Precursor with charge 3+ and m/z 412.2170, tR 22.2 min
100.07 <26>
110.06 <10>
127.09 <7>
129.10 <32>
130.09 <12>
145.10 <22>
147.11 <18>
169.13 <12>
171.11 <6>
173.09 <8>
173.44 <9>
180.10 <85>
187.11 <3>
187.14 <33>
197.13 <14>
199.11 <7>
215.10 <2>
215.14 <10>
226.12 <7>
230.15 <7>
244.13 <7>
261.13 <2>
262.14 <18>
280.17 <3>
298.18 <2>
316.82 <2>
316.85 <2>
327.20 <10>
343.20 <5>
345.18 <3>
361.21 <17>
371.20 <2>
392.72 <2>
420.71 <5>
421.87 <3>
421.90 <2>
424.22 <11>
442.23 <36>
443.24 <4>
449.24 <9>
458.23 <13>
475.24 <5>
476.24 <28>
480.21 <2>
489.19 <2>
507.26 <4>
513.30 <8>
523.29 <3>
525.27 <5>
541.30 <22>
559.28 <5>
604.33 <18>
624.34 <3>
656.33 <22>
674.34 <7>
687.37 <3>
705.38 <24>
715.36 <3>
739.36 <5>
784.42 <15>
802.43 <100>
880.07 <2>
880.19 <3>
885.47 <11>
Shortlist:
- ATLM[Oxidation]PTKDVDK [0.99]
Mods: oxidation on M4
Formula: C52H91N13O19S
Theoretical neutral mass: 1233.6275 Da
Mass error: +1.4 ppm
Matched intensity: 68%
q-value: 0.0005
From protein: Tuberin (TSC2, P49815)
Taxon: Homo sapiens
Measured neutral mass: 1233.629 Da
Stretches of unproven order: A1-T2
Peak identities:
147.11  y1
262.14  y2
361.21  y3
476.24  y4
604.33  y5
705.38  y6
802.43  y7
475.24  y8^2
173.09  b2
129.10  y1-H2O
130.09  y1-NH3
244.13  y2-H2O
343.20  y3-H2O
458.23  y4-H2O
687.37  y6-H2O
784.42  y7-H2O
392.72  y7-H2O^2
885.47  y8-CH4SO
145.10  a2
171.11  internal-PT-CO
187.11  internal-DV-CO
187.14  internal-TL-CO
197.13  internal-TL-H2O
199.11  internal-PT
215.10  internal-DV
215.14  internal-TL
230.15  internal-TK
261.13  internal-LM[Oxidation]
327.20  internal-PTK
345.18  internal-TKD
442.23  internal-PTKD
541.30  internal-PTKDV
656.33  internal-PTKDVD

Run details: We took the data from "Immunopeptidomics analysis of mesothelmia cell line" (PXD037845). Sampled organism(s): Homo sapiens. Cryomilled cells lysed in IGEPAL buffer; HLA-I complexes captured with W6/32 antibody, eluted with 10% acetic acid, RP-HPLC fractionated into 48 fractions concatenated to 10; nanoLC C18 Orbitrap Fusion DDA, HCD, no enzyme. The peptides were analyzed without enzymatic digestion. Measurements were performed with Orbitrap Fusion as the instrument.